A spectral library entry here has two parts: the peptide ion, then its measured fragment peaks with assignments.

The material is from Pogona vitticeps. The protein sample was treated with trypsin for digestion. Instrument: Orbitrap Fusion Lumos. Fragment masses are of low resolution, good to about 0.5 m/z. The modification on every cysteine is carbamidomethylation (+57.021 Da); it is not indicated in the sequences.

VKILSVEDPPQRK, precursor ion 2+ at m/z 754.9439
341.28; 10 b3 | 383.35; 10 | 486.66; 11 | 608.23; 13 | 612.48; 11 a6 |
621.38; 13 | 625.42; 100 y5 | 641.46; 17 y11(2+) | 653.93; 9 | 657.23; 9 |
670.54; 13 | 680.00; 12 | 682.09; 9 | 698.58; 11 | 703.57; 11 |
709.73; 11 | 715.95; 12 | 719.13; 16 | 721.38; 10 | 724.67; 18 |
731.25; 12 | 734.38; 15 | 751.13; 21 | 771.36; 10 | 785.49; 12 |
789.81; 11 | 796.53; 12 | 811.01; 20 | 819.41; 16 | 823.49; 13 |
828.44; 13 | 846.36; 11 | 850.57; 11 | 856.67; 14 | 865.29; 13 |
869.57; 21 y7 | 876.19; 14 | 882.25; 15 | 884.53; 54 b8 | 902.57; 9 |
907.66; 15 | 913.16; 11 | 916.25; 14 | 920.90; 9 | 925.49; 21 |
931.56; 10 | 935.47; 10 | 944.54; 12 | 953.65; 12 | 957.73; 22 |
960.84; 12 | 967.55; 17 | 971.54; 15 | 990.46; 10 | 998.65; 9 |
999.55; 19 | 1024.12; 50 | 1031.62; 12 | 1038.62; 11 | 1055.56; 33 y9 |
1079.56; 12 | 1168.64; 28 y10 | 1268.57; 18 | 1281.74; 24 y11
Certainty: 0.99

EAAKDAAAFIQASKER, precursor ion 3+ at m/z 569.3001
173.78; 5 | 175.71; 6 | 201.69; 6 | 351.24; 14 | 352.17; 7 |
360.56; 6 | 416.64; 13 y7(2+) | 432.34; 6 y3 | 457.52; 6 | 470.35; 6 |
476.47; 5 | 479.48; 8 | 490.46; 7 | 497.57; 8 | 498.85; 6 |
502.72; 7 | 503.51; 10 | 519.67; 28 | 526.40; 11 y15(3+) | 528.45; 6 |
529.53; 5 | 541.47; 5 | 552.83; 5 | 557.80; 10 | 560.84; 7 y10(2+) |
563.91; 76 | 586.45; 8 b6 | 590.52; 55 y5 | 596.33; 9 y11(2+) | 600.47; 5 |
604.45; 10 | 621.09; 5 | 628.92; 7 | 635.68; 5 | 639.51; 11 |
644.50; 5 | 653.99; 21 y12(2+) | 654.91; 7 | 657.44; 10 b7 | 668.60; 5 |
672.51; 5 | 675.43; 11 | 682.55; 5 | 684.49; 6 | 692.49; 6 |
700.47; 7 | 701.50; 22 | 710.48; 21 b8-18 | 718.44; 100 y6 | 728.46; 30 b8 |
744.63; 5 | 753.73; 18 y14(2+) | 788.58; 5 | 796.57; 6 | 828.55; 6 |
831.54; 28 y7 | 839.46; 5 | 847.50; 6 | 857.47; 24 b9-18 | 875.46; 46 b9 |
970.55; 6 b10-18 | 978.57; 12 y8 | 988.53; 11 b10 | 1049.61; 6 y9
Certainty: 0.99

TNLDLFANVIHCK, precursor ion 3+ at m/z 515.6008
199.29; 11 | 201.30; 22 | 216.24; 49 b2 | 228.24; 11 | 229.26; 19 |
233.31; 14 | 272.31; 24 | 284.31; 19 | 307.29; 30 y2 | 342.33; 15 |
355.30; 12 | 376.29; 11 | 385.50; 15 | 387.27; 10 | 402.32; 12 |
409.23; 10 | 421.40; 21 y7(2+) | 422.16; 10 | 426.26; 10 b4-18 or y3-18 | 427.28; 24 b4-17 or y3-17 |
444.27; 61 y3 or b4 | 447.24; 11 | 461.36; 10 | 470.43; 13 | 480.19; 14 |
487.30; 15 | 488.37; 10 | 494.79; 45 y8(2+) or b9(2+) | 497.26; 28 | 498.34; 33 |
500.45; 10 | 506.11; 13 | 506.98; 17 | 510.34; 13 | 535.33; 11 |
539.26; 11 b5-18 or y4-18 | 542.57; 11 | 551.28; 23 y9(2+) or b10(2+) | 552.03; 26 | 557.38; 59 y4 or b5 |
596.48; 11 | 599.54; 10 | 608.75; 26 y10(2+) | 609.48; 28 | 642.47; 12 |
656.42; 33 y5 | 660.45; 13 | 665.60; 39 y11(2+) | 670.59; 12 | 682.38; 11 |
686.50; 10 | 713.57; 17 | 722.60; 15 y12(2+) | 753.42; 14 y6-17 | 770.47; 62 y6 |
773.45; 10 | 796.12; 16 | 824.45; 15 y7-17 | 841.46; 100 y7 | 860.49; 12 |
971.49; 10 | 988.51; 73 y8 or b9 | 1101.58; 15 y9 or b10 | 1216.58; 18 y10
Certainty: 0.99

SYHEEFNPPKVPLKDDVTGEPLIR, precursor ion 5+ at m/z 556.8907
175.72; 10 | 183.73; 8 | 187.69; 9 | 215.63; 10 | 243.51; 9 |
250.23; 65 | 288.59; 21 | 388.43; 11 b3 or b6-18(2+) | 401.48; 43 y3 | 481.58; 10 |
498.64; 100 y4 | 507.28; 9 | 517.04; 8 | 529.49; 9 | 539.50; 12 |
548.30; 11 | 550.48; 14 | 586.80; 9 | 607.22; 9 | 609.46; 11 y5-18 |
614.51; 9 | 616.43; 12 | 626.22; 11 | 627.52; 16 y5 | 633.15; 28 |
634.93; 48 | 635.81; 24 | 640.49; 12 | 643.41; 10 | 646.41; 19 b5 |
653.45; 11 | 656.88; 19 | 660.92; 9 | 664.85; 11 | 665.62; 13 |
666.56; 21 y6-18 | 668.45; 10 | 678.51; 8 y12(2+) | 680.42; 9 | 684.54; 23 y6 |
685.60; 9 y6+i | 689.39; 14 | 694.19; 12 | 698.34; 10 | 705.34; 19 |
709.23; 12 | 713.99; 37 | 718.80; 12 | 729.56; 10 | 752.63; 10 |
755.68; 11 | 769.74; 23 | 778.68; 32 | 787.04; 9 | 793.42; 16 b6 |
829.52; 8 | 862.45; 8 | 889.44; 9 b7-18 or y16(2+) | 891.57; 10 b15(2+) | 907.38; 41 b7 |
930.66; 13 | 955.48; 8 | 1058.59; 10 | 1328.62; 10 b11
Certainty: 0.99

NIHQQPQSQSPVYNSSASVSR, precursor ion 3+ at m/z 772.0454
404.24; 12 y8(2+) | 510.17; 10 | 565.80; 13 b10-18(2+) | 574.94; 25 b10(2+) or y11-18(2+) | 583.69; 19 |
606.50; 37 y6 | 614.50; 10 b11-18(2+) | 621.29; 42 b5 | 627.49; 14 y12(2+) | 633.69; 11 |
648.07; 12 | 661.75; 10 | 666.23; 18 | 672.61; 9 | 675.55; 10 |
683.60; 12 | 685.57; 12 | 690.29; 15 | 693.35; 28 y7 | 709.29; 100 |
719.56; 12 | 722.48; 18 | 731.45; 11 | 736.60; 15 | 741.25; 13 |
747.58; 12 | 749.82; 16 | 754.44; 24 b13(2+) | 757.17; 12 | 765.75; 23 |
766.90; 16 | 785.38; 12 | 790.42; 10 | 807.45; 41 y8 | 811.53; 10 b14(2+) |
829.22; 15 | 831.21; 9 | 834.50; 13 | 846.44; 20 b7 | 861.46; 15 |
871.51; 11 | 886.25; 17 | 888.48; 12 | 894.43; 11 | 907.50; 9 |
914.52; 17 | 919.94; 12 | 933.38; 16 | 950.32; 14 | 953.58; 15 |
958.60; 26 | 965.75; 10 | 970.48; 65 y9 | 991.61; 10 | 998.97; 12 |
1014.83; 11 | 1043.68; 12 | 1053.65; 15 | 1063.25; 42 | 1069.57; 21 y10 |
1130.59; 17 b10-18 | 1148.60; 34 b10 | 1166.61; 78 y11 | 1253.66; 30 y12
Certainty: 0.99